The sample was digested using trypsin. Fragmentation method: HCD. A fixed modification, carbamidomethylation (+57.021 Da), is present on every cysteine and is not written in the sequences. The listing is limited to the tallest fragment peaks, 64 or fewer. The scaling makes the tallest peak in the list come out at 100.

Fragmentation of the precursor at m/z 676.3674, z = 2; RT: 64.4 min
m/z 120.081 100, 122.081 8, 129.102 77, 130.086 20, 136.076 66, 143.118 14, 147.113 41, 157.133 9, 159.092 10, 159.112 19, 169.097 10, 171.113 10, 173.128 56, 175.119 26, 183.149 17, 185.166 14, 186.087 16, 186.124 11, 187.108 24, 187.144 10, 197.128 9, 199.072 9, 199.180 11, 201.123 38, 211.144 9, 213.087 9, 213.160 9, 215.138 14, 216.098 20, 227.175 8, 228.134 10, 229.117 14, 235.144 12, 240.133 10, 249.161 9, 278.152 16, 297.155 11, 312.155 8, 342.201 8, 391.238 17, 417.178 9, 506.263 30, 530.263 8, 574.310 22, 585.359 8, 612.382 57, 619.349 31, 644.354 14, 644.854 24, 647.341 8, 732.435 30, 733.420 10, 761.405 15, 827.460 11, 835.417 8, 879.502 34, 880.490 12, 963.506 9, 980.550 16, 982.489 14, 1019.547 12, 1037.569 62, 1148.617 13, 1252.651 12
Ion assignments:
- y(1), 147.11
- y(2), 278.15
- y(3), 391.24
- y(4), 506.26
- y(5), 619.35
- y(6), 732.44
- y(7), 879.50
- y(8), 980.55
- y(9), 1037.57
- y(11), 1252.65
- b(2), 187.11
- y(1)-H2O, 129.10
- y(1)-NH3, 130.09
- y(10)-H2O^2+, 574.31
- b(2)-H2O, 169.10
- b(3)-H2O, 297.16
- a(2), 159.11
- int QG, 186.09
- int LI-CO, 199.18
- int ID-CO, 201.12
- int SQ, 216.10
- int LI, 227.18
- int ID, 229.12
- int LID, 342.20
- immonium F, 120.08
Sequence: VSQGTFLIDIMK
Reliability: 99%
Alternative assignments: none close
PTMs: none
Elemental formula: C61H102N14O18S
Theoretical neutral mass: 1350.7217 Da
Backbone bonds with an ion: 11 of 11
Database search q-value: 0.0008
Measured neutral mass: 1350.720 Da
Order not shown by the fragments: none